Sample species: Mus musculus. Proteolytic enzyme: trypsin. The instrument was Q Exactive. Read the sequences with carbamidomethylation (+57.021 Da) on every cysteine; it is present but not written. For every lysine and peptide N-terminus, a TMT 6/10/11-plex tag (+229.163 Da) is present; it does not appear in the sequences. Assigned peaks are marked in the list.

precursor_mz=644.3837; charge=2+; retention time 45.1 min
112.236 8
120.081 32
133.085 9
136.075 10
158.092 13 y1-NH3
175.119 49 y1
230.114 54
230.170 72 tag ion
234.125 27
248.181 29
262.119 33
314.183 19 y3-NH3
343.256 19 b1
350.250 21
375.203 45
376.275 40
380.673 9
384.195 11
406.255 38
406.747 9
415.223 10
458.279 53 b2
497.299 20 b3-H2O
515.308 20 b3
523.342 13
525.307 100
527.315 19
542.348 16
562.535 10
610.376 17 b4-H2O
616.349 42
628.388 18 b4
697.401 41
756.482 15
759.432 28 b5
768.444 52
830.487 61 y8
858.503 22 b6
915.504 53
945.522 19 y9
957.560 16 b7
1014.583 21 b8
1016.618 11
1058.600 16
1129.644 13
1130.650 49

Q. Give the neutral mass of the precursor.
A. It is 1286.753 Da, since (m/z − 1.00728) × 2 gives that value.

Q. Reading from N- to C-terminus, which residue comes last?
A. R, that is, arginine.

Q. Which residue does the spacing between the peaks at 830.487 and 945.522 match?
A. The step is 115.035; aspartate (D) has residue mass 115.027 and matches it.

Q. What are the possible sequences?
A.
#1 LDGLMVVGVR (firm)